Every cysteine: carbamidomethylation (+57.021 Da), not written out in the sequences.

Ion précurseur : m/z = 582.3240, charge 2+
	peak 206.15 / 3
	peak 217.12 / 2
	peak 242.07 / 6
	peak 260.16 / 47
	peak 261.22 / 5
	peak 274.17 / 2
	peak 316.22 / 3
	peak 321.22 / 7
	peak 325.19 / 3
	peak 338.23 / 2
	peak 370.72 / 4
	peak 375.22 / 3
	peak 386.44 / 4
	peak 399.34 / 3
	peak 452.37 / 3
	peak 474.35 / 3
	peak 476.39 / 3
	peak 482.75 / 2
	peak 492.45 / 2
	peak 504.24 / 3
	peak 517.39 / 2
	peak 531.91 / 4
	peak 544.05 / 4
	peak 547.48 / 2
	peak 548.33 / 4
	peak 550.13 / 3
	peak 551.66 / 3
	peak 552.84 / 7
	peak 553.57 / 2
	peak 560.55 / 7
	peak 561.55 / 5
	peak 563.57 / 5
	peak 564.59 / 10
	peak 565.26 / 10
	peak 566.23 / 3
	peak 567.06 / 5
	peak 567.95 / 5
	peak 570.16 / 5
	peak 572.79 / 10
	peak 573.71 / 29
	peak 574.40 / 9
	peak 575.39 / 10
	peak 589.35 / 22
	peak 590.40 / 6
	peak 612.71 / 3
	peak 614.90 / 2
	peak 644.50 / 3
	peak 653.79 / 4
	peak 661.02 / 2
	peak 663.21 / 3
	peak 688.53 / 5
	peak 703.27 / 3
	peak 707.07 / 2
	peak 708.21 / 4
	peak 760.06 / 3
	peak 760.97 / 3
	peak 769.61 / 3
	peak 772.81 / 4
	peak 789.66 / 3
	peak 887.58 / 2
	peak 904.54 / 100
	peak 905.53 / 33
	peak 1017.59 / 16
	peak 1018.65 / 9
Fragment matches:
y2 260.16
y3 375.22
y4 476.39
y5 575.39
b4 474.35
b5 589.35
b6 688.53
b8 904.54
b9 1017.59
b5 isotope 590.40
b8 isotope 905.53
b9 isotope 1018.65
Putative peptide: RFGLDVTDIK [0.99]
PTMs: none; Monoisotopic mass: 1162.6346 Da; Precursor error: -1.0 ppm; Cleavages seen: 6 of 9; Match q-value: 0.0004; Order not shown by the fragments: R1-L4

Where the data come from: The analysed material came from Trypanosoma brucei brucei TREU927. Sample details: strain: TREU927; material: affinity-purified mitoribosomal small subunit assembly intermediate. Protease used: trypsin. The instrument was LTQ Orbitrap Elite. Fragment tolerance: 0.5 m/z.